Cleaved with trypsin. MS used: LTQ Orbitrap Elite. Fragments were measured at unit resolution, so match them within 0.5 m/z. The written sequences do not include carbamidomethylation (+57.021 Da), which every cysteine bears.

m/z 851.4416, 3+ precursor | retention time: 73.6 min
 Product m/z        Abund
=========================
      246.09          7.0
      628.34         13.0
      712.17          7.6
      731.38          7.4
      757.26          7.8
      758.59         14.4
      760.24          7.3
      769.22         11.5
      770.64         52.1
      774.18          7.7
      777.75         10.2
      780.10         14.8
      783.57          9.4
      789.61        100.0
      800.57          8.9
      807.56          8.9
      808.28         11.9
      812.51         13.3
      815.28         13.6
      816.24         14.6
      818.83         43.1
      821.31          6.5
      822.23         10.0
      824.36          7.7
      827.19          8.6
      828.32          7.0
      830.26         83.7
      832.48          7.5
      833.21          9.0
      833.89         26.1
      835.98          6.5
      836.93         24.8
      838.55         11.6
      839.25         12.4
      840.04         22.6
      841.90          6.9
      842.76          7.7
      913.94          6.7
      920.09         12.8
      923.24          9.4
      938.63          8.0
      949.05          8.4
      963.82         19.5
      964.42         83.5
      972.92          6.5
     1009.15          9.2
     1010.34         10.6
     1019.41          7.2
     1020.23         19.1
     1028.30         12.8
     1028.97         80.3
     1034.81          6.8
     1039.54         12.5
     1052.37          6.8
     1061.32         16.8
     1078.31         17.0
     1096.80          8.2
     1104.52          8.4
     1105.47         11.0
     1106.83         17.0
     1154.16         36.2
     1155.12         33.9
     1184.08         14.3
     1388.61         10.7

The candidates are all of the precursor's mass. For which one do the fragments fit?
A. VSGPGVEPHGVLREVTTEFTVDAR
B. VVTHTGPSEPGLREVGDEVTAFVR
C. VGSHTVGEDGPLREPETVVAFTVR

Option A, VSGPGVEPHGVLREVTTEFTVDAR.

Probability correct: 99%
Annotation:
mz,ion
246.09,y2
712.17,y12²⁺
757.26,b15²⁺
769.22,y13²⁺
770.64,y21³⁺
789.61,y22³⁺
808.28,b16²⁺
818.83,y14²⁺ or y23³⁺
832.48,a9
913.94,b18-H2O²⁺
923.24,b18²⁺
938.63,y8
964.42,y17²⁺
1028.97,y18²⁺
1039.54,y9
1078.31,y19²⁺
1096.80,b21²⁺
1106.83,y20²⁺
1154.16,b22²⁺
1184.08,y22²⁺